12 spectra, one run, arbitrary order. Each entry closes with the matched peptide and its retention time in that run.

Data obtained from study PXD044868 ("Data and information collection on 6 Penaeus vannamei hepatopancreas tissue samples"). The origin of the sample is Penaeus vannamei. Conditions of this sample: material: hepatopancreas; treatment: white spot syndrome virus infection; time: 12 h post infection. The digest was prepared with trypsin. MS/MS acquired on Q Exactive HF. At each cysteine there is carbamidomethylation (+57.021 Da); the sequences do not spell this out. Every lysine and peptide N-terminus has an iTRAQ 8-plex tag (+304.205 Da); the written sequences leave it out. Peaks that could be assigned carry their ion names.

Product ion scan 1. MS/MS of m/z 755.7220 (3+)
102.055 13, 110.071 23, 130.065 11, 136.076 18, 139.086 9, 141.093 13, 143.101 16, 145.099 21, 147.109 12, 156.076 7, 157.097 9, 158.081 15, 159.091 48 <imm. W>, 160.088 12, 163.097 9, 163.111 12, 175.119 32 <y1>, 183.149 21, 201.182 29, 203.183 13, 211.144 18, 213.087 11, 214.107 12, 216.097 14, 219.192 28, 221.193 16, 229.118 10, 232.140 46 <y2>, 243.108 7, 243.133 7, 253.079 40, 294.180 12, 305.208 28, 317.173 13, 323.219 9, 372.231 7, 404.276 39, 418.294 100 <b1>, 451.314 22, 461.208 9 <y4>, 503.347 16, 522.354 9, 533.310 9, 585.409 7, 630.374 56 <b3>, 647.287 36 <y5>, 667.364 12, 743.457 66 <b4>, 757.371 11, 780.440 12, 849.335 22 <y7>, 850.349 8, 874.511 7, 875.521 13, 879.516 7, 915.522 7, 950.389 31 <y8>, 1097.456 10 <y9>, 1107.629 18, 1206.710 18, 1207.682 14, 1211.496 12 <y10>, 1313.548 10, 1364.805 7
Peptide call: LPDLPITNFTSDWNDGR
Reliability: near certain, 99%
RT (min): 55.1

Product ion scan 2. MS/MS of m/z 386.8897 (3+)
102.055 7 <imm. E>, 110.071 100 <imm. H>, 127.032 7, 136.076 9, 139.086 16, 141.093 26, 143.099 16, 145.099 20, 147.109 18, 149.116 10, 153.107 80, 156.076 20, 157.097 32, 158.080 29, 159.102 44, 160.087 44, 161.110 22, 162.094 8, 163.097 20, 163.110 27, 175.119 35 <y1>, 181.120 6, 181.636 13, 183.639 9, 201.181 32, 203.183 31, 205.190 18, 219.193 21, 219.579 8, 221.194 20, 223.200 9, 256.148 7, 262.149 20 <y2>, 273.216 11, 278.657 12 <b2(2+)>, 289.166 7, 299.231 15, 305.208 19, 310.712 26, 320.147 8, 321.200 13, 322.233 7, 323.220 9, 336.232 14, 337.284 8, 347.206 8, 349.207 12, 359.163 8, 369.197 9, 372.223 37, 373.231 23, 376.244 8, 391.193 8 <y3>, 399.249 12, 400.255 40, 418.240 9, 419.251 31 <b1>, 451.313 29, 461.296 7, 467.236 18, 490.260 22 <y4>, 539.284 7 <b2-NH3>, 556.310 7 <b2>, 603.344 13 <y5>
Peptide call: NHLVESR
Reliability: near certain, 98%
RT (min): 16.6

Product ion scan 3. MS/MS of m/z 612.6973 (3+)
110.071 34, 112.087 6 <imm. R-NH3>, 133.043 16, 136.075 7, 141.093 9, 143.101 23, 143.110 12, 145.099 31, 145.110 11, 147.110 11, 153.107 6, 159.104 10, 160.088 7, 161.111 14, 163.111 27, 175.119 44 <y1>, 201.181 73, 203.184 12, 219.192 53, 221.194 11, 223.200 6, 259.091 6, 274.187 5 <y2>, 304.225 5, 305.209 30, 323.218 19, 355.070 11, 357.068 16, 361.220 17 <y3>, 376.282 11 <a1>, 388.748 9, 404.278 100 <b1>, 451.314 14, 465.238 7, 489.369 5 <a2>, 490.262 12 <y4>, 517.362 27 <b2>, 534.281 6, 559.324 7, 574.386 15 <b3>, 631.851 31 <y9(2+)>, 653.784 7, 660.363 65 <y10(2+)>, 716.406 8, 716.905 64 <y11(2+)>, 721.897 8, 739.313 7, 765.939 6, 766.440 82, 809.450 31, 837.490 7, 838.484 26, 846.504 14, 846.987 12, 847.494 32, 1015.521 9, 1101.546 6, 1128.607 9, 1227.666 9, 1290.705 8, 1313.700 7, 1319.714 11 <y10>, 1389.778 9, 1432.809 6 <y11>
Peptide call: VIGPGGKEESVR
Reliability: near certain, 99%
RT (min): 25.2

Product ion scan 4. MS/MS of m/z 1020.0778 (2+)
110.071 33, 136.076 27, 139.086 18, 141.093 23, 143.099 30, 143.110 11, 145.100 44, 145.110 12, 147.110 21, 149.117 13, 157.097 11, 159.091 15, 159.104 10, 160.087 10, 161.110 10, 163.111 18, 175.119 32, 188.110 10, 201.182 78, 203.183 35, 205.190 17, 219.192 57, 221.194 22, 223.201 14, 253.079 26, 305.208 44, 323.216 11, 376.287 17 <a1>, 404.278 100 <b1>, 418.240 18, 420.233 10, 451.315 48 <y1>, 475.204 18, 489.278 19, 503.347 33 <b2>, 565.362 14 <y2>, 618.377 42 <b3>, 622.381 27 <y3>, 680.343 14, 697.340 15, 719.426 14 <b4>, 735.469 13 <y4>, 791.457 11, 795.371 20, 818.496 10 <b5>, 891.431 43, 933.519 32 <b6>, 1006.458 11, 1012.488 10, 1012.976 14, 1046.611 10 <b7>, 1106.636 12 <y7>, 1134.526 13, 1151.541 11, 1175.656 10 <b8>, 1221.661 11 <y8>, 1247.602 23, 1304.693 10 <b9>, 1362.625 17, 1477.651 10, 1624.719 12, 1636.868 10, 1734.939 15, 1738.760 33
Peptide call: VVDTVDIEELGNK
Reliability: near certain, 99%
RT (min): 45.1

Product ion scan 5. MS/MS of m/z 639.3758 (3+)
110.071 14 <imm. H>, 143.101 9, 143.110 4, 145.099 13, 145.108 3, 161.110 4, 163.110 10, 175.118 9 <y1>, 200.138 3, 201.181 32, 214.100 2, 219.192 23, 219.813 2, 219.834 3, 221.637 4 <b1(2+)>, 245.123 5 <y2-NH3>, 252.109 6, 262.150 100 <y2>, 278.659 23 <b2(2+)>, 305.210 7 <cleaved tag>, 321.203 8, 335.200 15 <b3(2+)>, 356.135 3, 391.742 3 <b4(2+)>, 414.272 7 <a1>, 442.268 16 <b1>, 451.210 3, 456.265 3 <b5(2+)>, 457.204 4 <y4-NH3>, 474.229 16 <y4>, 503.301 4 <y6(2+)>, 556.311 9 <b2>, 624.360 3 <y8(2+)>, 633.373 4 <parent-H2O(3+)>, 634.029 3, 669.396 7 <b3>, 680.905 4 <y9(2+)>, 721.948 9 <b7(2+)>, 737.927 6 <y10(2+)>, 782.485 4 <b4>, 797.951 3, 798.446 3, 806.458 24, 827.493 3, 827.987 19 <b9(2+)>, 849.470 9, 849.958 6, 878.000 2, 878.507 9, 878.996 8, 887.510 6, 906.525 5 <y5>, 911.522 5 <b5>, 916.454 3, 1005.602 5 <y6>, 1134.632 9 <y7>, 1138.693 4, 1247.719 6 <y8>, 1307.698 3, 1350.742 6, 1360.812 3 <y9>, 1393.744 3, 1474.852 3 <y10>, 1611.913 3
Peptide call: HNLIEVKPDSR
Reliability: near certain, 99%
RT (min): 26.4

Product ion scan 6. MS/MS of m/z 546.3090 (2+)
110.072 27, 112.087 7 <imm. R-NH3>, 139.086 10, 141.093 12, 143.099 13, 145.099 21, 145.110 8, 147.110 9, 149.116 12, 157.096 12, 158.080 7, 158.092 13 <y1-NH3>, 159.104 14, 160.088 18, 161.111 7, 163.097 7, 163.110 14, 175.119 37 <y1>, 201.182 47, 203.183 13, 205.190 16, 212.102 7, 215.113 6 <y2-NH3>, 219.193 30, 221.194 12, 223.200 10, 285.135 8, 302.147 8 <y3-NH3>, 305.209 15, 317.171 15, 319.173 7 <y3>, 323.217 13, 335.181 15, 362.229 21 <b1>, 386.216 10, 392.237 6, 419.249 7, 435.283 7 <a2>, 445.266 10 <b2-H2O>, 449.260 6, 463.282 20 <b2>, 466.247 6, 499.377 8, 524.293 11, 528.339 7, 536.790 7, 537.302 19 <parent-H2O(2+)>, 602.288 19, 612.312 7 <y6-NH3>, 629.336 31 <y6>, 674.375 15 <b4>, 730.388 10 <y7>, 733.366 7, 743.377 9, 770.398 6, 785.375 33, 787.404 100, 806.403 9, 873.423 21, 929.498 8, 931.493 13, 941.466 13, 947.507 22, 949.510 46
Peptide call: GTPNVSGR
Reliability: very likely, 95%
RT (min): 16.6

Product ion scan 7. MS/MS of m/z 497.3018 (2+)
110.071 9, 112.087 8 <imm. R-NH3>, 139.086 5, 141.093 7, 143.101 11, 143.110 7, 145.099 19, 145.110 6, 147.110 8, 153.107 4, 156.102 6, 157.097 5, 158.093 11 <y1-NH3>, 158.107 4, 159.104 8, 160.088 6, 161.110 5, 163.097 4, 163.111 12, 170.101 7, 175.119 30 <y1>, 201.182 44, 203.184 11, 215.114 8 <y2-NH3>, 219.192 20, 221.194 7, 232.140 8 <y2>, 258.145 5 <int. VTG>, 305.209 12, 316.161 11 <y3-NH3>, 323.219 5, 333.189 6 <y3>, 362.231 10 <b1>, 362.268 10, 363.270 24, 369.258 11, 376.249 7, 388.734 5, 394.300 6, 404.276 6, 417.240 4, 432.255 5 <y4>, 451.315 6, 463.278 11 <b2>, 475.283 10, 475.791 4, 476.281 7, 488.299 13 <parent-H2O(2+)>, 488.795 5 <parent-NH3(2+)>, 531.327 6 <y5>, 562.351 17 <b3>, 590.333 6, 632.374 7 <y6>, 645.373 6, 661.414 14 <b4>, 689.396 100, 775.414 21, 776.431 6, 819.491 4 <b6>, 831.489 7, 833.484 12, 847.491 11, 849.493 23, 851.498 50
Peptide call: GTVVTGR
Reliability: near certain, 99%
RT (min): 18.1

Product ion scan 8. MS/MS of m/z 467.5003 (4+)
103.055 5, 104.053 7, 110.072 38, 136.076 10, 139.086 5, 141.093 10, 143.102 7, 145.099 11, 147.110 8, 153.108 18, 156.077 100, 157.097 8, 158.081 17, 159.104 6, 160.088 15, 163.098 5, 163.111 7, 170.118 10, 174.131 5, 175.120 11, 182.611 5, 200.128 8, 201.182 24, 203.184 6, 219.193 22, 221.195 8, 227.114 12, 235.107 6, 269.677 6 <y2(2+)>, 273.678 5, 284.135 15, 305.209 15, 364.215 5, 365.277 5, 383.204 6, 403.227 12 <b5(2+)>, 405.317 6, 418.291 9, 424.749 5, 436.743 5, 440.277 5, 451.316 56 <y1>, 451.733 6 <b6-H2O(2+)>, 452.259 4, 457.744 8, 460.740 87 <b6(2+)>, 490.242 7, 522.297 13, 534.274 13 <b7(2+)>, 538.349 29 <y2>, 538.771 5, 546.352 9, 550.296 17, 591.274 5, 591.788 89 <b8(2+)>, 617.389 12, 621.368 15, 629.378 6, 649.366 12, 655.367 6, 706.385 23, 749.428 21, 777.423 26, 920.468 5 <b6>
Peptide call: RGTGEDFDFSK
Reliability: near certain, 99%
RT (min): 31.1

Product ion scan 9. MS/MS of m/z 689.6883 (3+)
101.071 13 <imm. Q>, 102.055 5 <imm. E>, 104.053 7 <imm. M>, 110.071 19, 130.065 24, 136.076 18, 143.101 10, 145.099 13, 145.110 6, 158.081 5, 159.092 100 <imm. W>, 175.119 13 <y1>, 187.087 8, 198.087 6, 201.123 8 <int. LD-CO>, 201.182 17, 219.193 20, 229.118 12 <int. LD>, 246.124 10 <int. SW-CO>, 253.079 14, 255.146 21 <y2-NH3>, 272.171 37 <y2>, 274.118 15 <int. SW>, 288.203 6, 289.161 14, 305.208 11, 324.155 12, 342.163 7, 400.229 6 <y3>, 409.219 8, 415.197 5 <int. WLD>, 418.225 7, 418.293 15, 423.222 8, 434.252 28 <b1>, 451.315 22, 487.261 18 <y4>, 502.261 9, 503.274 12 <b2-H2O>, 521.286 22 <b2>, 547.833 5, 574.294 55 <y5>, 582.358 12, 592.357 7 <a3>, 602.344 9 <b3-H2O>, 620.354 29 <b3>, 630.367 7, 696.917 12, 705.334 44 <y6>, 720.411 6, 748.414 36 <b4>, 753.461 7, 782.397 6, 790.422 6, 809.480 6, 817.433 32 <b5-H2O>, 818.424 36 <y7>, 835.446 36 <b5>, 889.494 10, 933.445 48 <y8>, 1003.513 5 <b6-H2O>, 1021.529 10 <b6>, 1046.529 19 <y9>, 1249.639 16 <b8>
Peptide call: ESVQSWLDLMSSQPR
Reliability: near certain, 99%
RT (min): 54.8

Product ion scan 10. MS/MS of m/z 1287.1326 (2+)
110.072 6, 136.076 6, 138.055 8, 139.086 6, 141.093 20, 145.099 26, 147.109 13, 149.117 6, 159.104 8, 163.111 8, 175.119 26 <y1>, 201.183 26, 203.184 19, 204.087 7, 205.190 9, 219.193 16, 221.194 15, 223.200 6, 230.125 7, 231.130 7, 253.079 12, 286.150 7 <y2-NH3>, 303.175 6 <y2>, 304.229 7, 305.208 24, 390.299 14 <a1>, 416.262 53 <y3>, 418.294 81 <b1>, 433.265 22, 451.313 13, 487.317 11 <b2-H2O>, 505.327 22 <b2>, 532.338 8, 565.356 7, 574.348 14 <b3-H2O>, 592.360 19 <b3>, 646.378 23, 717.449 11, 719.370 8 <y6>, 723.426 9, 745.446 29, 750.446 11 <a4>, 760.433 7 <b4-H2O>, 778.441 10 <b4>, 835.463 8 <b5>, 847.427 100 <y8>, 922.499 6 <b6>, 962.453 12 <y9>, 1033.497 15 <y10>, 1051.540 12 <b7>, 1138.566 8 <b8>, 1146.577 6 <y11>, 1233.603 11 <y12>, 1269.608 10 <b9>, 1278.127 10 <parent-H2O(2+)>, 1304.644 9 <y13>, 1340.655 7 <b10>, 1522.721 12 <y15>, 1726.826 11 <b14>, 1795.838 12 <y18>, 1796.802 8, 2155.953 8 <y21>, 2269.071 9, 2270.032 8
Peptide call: LSSWGSESMASLADGATSDIQR
Reliability: near certain, 99%
RT (min): 52.1

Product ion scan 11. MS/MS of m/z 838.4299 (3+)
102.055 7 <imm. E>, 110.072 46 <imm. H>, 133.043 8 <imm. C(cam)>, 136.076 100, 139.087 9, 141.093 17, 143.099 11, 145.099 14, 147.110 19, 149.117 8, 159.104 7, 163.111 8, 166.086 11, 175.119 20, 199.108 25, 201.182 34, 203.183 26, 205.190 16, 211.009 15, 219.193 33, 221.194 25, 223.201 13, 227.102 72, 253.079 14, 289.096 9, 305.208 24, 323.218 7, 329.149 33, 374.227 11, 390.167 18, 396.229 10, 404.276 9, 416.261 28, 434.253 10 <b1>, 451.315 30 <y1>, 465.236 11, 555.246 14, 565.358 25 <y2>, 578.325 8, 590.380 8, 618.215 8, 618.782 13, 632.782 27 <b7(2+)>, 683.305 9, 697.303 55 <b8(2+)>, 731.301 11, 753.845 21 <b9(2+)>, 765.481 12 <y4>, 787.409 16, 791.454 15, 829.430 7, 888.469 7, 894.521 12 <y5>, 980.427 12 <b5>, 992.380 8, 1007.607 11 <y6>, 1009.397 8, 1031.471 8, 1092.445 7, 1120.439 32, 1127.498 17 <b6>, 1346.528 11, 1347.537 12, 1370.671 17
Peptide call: ECEEQFHEIIESINK
Reliability: near certain, 99%
RT (min): 47.3

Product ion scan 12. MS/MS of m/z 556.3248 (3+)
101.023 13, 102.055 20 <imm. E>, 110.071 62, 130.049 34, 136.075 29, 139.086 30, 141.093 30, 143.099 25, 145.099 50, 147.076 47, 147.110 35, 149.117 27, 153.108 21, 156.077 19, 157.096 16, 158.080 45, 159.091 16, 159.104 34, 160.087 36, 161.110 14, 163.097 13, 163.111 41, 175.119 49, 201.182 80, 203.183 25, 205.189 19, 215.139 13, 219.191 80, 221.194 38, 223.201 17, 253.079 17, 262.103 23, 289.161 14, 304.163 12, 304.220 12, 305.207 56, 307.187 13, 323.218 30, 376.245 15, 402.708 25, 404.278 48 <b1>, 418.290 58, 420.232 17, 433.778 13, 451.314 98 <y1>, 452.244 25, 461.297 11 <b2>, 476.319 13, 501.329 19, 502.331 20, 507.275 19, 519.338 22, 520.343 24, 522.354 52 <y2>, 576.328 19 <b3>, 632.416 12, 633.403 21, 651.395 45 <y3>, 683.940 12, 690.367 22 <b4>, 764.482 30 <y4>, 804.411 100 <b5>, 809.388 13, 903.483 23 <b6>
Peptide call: VGDNNVLEAK
Reliability: near certain, 99%
RT (min): 31.6